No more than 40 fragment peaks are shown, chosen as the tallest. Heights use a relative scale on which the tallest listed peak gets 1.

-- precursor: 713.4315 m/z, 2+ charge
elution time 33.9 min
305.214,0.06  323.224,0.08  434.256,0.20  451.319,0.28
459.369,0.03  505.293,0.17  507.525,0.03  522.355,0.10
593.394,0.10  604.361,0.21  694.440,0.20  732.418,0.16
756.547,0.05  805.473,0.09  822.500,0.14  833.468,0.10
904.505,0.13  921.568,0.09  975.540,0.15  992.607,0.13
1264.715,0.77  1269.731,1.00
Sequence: [TMTpro]-EAVQTAAK[TMTpro]
Est. probability: 99%
Modifications: a TMTpro tag on the N-terminus and a TMTpro tag on K8
Chemical formula: C50[13C]14H110N12[15N]4O19
Calculated monoisotopic mass: 1424.8484 Da
Matched intensity: 54%
Cleavages seen: 7 of 7
From protein: Aspartyl aminopeptidase (DNPEP, Q9ULA0)
Residues: 22-29
Species: Homo sapiens
Annotation: 305.21 [intact tag], 434.26 [b1], 451.32 [y1], 505.29 [b2], 522.36 [y2], 593.39 [y3], 604.36 [b3], 694.44 [y4], 732.42 [b4], 805.47 [y5-NH3], 822.50 [y5], 833.47 [b5], 904.51 [b6], 921.57 [y6], 975.54 [b7], 992.61 [y7]

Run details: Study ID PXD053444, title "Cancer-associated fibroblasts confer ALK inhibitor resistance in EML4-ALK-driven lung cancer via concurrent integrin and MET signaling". The origin of the sample is Homo sapiens. Sample details: run type: fraction series; extract: whole proteome (no phospho-enrichment); tmt channels: vehicle (DMSO) or ALK inhibitor (AL1), monoculture or coculture with fibroblasts, 4 replicates each; fraction: 12. Proteolytic enzyme: trypsin. Recorded on Q Exactive.